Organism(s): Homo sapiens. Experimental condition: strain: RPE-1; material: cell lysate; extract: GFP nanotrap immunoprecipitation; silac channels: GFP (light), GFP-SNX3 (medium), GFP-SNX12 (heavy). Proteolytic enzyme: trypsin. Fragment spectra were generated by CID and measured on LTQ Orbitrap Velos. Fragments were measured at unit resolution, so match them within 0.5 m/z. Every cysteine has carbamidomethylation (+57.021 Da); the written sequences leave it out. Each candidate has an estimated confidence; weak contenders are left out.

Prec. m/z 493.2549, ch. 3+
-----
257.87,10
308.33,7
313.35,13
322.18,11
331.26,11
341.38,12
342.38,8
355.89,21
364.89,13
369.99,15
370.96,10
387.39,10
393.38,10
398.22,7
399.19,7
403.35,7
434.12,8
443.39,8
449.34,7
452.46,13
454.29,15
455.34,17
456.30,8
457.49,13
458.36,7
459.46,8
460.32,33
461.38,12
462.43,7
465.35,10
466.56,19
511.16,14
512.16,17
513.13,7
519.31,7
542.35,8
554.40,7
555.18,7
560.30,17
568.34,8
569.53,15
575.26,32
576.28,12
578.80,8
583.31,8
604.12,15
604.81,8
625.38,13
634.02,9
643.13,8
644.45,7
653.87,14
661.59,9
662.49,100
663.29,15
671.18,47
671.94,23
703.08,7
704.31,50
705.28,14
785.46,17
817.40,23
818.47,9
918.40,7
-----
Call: K[Label:13C(6)15N(2)]GQTHTLEDFQR[Label:13C(6)15N(4)]
Est. probability: 99%
PTMs: a heavy SILAC label on K1 and a heavy SILAC label on R12; Formula: C50[13C]12H98N14[15N]6O21; Monoisotopic mass: 1476.7440 Da; Matched intensity: 46%; Bond coverage: 9 of 11; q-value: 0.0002; Protein: 3-hydroxyacyl-CoA dehydrogenase type-2 (HSD17B10, Q99714); Protein positions: 105-116; Measured neutral mass: 1476.743 Da; Stretches of unproven order: T4-H5, Q11-R12
Peak assignments:
ion	m/z
y(3)	460.32
y(4)	575.26
y(5)	704.31
y(6)	817.40
y(7)	918.40
y(9)++	578.80
y(10)++	643.13
y(11)++	671.18
b(3)	322.18
b(5)	560.30
b(6)++	331.26
b(8)++	452.46
b(10)++	583.31
y(8)-H2O++	519.31
y(11)-H2O++	662.49
y(3) M+1	461.38
y(4) M+1	576.28
y(5) M+1	705.28
y(6) M+1	818.47